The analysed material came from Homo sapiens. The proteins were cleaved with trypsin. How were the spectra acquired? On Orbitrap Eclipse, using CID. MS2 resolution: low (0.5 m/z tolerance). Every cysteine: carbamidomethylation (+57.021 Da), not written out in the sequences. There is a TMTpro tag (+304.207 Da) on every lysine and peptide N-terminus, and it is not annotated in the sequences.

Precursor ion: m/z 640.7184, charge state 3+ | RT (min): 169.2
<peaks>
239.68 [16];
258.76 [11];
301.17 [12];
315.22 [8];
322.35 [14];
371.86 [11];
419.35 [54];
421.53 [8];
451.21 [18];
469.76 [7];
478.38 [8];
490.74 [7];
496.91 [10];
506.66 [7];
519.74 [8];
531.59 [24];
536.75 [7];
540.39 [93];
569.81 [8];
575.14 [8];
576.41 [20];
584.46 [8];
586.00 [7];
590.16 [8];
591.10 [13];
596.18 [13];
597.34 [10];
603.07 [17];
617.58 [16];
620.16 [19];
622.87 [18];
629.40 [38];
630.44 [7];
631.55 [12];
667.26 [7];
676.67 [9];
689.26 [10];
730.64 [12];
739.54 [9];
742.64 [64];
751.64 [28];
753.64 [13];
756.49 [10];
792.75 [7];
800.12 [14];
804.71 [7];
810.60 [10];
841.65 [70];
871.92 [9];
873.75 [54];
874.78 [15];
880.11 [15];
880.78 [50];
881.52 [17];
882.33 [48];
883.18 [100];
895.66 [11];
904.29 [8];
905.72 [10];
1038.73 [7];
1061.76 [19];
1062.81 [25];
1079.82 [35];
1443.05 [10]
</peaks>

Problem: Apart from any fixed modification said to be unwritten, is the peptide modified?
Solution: Modifications to report: none.

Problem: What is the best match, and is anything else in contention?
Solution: NPLLVPLLYDFRR
Confidence: confident

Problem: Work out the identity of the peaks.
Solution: 540.39 (y8²⁺) | 841.65 (b5) | 742.64 (b4) | 419.35 (b1) | 873.75 (b12²⁺) | 629.40 (b3) | 1079.82 (y8) | 751.64 (y12²⁺) | 531.59 (y8-H2O²⁺) | 576.41 (y4-NH3) | 239.68 (y3²⁺) | 258.76 (b2²⁺) | 371.86 (b4²⁺) | 1443.05 (b10) | 756.49 (y5) | 739.54 (y5-NH3) | 421.53 (b5²⁺) | 478.38 (y3) | 590.16 (y9²⁺) | 469.76 (b6²⁺) | 630.44 (b3+i)

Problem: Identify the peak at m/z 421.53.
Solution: Ion: b5²⁺. m/z: 421.53. Corresponds to the first 5 residues (NPLLV), charge 2+.